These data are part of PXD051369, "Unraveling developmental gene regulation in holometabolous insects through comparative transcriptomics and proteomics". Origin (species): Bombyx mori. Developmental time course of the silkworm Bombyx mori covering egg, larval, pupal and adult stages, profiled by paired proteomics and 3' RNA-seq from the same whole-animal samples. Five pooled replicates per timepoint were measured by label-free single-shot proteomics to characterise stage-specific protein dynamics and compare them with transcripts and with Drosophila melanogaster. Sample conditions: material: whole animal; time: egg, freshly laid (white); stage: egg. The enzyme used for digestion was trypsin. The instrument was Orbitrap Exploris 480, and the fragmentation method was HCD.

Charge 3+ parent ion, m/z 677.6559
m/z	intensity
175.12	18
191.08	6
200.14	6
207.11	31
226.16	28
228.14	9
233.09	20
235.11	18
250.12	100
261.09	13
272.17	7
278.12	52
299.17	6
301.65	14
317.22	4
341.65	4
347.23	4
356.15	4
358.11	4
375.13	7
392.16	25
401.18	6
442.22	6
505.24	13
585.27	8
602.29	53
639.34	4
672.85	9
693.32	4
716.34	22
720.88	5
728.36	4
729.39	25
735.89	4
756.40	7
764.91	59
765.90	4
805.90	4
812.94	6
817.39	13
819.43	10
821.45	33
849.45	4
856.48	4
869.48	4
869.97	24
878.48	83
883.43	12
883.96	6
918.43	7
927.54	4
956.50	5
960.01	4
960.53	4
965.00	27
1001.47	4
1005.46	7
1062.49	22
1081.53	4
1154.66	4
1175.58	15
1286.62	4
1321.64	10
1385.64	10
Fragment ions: 207.11 (a_2), 235.11 (b_2), 347.23 (y_3), 442.22 (y_7(2+)), 639.34 (y_5), 693.32 (y_11(2+)), 805.90 (y_13(2+)), 819.43 (y_7-CH4SO), 883.43 (y_7), 1001.47 (b_9), 1321.64 (y_11-CH4SO), 1385.64 (y_11)
Suggested sequence: YAADPKPEEFPM[Oxidation]YESLK
Reliability: 90%
Competing matches: none found
Intensity explained: 12%; Cleavages seen: 7 of 16; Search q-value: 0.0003; Protein: Phosphoglycerate mutase (PGLYM, Q3S2I9); Taxon: Bombyx mori; Observed mass: 2029.946 Da; Residues whose order the peaks leave open: Y1-A2, A3-D4, P5-K6, P7-E9, P11-M12, Y13-E14, S15-K17